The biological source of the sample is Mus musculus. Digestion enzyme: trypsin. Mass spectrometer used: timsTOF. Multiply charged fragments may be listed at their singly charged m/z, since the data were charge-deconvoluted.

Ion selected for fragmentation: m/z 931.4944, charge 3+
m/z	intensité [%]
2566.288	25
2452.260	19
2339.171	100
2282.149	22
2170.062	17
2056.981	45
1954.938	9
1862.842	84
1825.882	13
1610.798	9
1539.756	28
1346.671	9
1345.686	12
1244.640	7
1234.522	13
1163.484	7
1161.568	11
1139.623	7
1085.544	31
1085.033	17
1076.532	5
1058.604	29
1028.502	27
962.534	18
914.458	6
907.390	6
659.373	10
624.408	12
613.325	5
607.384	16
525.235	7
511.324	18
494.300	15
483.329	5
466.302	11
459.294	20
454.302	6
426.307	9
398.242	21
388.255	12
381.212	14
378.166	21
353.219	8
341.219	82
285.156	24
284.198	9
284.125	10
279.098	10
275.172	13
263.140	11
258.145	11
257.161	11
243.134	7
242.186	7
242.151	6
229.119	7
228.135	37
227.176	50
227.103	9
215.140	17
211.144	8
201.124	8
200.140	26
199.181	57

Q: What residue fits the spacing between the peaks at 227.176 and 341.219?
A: The difference is 114.043, which corresponds to asparagine (N), residue mass 114.043.

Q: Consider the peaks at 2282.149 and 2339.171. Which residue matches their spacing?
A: Subtraction gives 57.022, which matches the residue mass of glycine (G) (57.021).

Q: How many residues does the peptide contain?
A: It has 25 residues.

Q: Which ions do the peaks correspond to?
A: 275.17 y2 | 388.26 y3 | 459.29 y4 | 659.37 y6 | 1244.64 y11 | 1345.69 y12 | 1539.76 y13 | 1610.80 y14 | 1825.88 y16 | 1954.94 y17 | 1028.50 y18²⁺ | 1085.03 y19²⁺ | 2282.15 y20 | 2339.17 y21 | 2452.26 y22 | 2566.29 y23 | 227.18 b2 | 341.22 b3 | 454.30 b4 | 511.32 b5 | 624.41 b6 | 257.16 y2-H2O | 258.15 y2-NH3 | 1076.53 y19-NH3²⁺ | 1161.57 y21-NH3²⁺ | 494.30 b5-NH3 | 607.38 b6-NH3 | 199.18 a2 | 426.31 a4 | 483.33 a5 | 200.14 int LN-CO | 201.12 int EV-CO | 215.14 int IT | 228.14 int LN | 229.12 int EV | 242.15 int LQ | 243.13 int LE | 284.20 int LGL | 285.16 int NLG | 398.24 int LNLG | 1085.54 y19²⁺+i

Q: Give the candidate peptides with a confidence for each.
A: LLNLGLITESQAH[+57.0215]TLEDEVAEALQK
Estimated probability: 90%